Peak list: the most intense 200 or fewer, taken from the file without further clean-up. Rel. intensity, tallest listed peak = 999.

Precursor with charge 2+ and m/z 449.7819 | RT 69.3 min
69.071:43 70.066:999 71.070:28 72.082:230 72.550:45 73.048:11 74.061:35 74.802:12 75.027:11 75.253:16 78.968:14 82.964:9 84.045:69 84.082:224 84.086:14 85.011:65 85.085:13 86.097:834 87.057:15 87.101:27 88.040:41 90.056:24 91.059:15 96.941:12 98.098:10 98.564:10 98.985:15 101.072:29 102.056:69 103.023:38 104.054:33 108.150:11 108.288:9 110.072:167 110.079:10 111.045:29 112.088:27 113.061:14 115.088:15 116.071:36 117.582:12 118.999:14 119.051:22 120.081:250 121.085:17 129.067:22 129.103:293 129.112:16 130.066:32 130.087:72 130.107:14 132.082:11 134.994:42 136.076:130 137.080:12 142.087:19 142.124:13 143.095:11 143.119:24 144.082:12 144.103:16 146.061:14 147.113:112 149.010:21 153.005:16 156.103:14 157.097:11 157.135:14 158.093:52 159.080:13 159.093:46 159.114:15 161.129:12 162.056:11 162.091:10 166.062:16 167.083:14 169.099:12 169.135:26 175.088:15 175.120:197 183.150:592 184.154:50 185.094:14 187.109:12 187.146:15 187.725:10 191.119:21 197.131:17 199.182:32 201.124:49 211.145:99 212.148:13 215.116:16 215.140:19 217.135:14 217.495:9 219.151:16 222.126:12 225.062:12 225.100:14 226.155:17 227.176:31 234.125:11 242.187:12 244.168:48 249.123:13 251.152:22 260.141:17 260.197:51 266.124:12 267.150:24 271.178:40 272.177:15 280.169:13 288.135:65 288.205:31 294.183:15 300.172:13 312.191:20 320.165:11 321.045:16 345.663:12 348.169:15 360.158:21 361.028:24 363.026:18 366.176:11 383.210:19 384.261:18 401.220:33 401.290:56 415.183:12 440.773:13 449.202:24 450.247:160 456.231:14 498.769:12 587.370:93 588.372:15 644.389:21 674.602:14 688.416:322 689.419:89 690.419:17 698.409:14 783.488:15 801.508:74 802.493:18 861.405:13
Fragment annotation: 175.120: y1 +R, 288.205: y2 +I, 401.290: y3 +L, 587.370: y4 +W, 688.416: y5 +T, 801.508: y6 +I, 211.145: b2 +PI, 312.191: b3 +T, 158.093: y1-17, 271.178: y2-17, 384.261: y3-17, 783.488: y6-18, 183.150: a2, 440.773: prec-18^2, 187.146: internal-IT-28, 197.131: internal-IT-18, 199.182: internal-LI-28, 215.140: internal-IT, 227.176: internal-LI, 260.141: internal-TW-28, 272.177: internal-WL-28, 288.135: internal-TW, 300.172: internal-WL, 383.210: internal-ITW-18, 401.220: internal-ITW, 70.066: imm(P), 74.061: imm(T), 86.097: imm(L/I), 112.088: imm(R-17), 159.093: imm(W), 71.070: imm(P) M+1, 87.101: imm(L/I) M+1, 184.154: a2 M+1, 212.148: b2 M+1, 588.372: y4 M+1, 689.419: y5 M+1, 690.419: y5 M+2
Likeliest peptide: PITWLIR
Confidence: secure, 99%
PTMs: none
Share of listed intensity explained: 53%
Bonds covered: 6 of 6
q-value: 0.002
Protein's organism: Kuenenia stuttgartiensis
Neutral mass: 897.549 Da
Termini: one end was not made by the enzyme
Residues the ladder does not order: none

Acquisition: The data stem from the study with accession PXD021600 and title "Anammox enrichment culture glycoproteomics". Species in the dataset: Candidatus Kuenenia stuttgartensis and Candidatus Brocadia sapporoensis. Bead-beating lysis, TCA precipitation, reduction/alkylation, trypsin digestion, HLB desalting, optional ZIC glycopeptide enrichment or in-gel digestion; nanoLC C18 on Q Exactive Plus, DDA top10 (MS2 17K or 140K resolution). Sample conditions: material: enrichment culture biomass. Proteins were subjected to digestion with trypsin. Precursors were fragmented using HCD.